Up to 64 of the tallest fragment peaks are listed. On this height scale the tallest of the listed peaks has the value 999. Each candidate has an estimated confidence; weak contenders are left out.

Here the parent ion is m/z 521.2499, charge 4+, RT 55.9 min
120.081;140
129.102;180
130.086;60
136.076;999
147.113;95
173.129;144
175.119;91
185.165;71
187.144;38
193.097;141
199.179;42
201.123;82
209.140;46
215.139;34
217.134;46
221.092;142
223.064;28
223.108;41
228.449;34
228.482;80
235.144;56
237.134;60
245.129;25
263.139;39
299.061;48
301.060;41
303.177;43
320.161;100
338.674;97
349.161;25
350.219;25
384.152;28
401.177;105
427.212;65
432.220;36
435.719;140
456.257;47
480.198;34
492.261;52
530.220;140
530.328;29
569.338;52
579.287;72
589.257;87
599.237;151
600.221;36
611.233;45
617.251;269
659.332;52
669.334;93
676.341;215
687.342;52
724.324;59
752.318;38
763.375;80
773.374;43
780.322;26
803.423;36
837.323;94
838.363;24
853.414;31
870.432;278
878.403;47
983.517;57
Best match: REDESYGYVLPNHMMLK
Confidence: very strong, 99%
Modifications: none | Molecular formula: C91H140N24O28S2 | Theoretical neutral mass: 2080.9710 Da | Share of listed intensity explained: 60% | Bond coverage: 9 of 16 | Stretches of unproven order: R1-D3, G7-V9, H13-L16
Peak annotations:
y1-H2O: 129.102
y1-NH3: 130.086
immonium Y: 136.076
y1: 147.113
int. YG-CO: 193.097
int. YG: 221.092
int. YV-CO: 235.144
int. YV: 263.139
int. GYV: 320.161
int. PNH: 349.161
b3-NH3: 384.152
b3: 401.177
y7++: 435.719
int. PNHM: 480.198
y8++: 492.261
b4: 530.220
a5: 589.257
b5-H2O: 599.237
b5-NH3: 600.221
b5: 617.251
y5: 659.332
int. PNHMML: 724.324
a6: 752.318
y6: 773.374
b6: 780.322
y7: 870.432
y8: 983.517
Apparently also in the isolation window: HVISYSLSPFEQR [z=3] - y1 175.119, b2 237.134, y2 303.177, b3 350.219, y3 432.220, y4 579.287, y5 676.341, b6 687.342, y6 763.375

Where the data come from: The biological source of the sample is Homo sapiens. Digested with trypsin. The mass spectrometer used was Orbitrap Exploris 480, with HCD as the fragmentation method.